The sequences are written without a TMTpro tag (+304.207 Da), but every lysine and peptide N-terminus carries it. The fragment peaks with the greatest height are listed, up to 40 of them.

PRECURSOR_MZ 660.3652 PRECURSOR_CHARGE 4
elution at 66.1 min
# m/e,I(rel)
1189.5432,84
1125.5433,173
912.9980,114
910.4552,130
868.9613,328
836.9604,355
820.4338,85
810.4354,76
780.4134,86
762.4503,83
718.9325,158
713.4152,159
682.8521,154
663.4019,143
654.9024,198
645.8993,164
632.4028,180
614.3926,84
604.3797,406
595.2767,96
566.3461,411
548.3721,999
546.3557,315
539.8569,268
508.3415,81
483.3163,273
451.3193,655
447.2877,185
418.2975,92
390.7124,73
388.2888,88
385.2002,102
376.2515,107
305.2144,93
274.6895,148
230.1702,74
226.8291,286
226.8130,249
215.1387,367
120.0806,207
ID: LKDLETQSQ(+0.98)DGTFDK
Est. probability: 90%
Error: -0.1 ppm
Bond coverage: 11 of 14
Precursor neutral mass: 2637.432 Da
Fragment assignments:
immonium F	120.0806
tag ion	305.2144
b1	418.2975
y1	451.3193
b3++	483.3163
b4++	539.8569
y2	566.3461
b5++	604.3797
b6-H2O++	645.8993
b6++	654.9024
y3	713.4152
b7++	718.9325
b8++	762.4503
b11++	912.9980

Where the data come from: enzyme=trypsin. Which instrument? Orbitrap Fusion Lumos.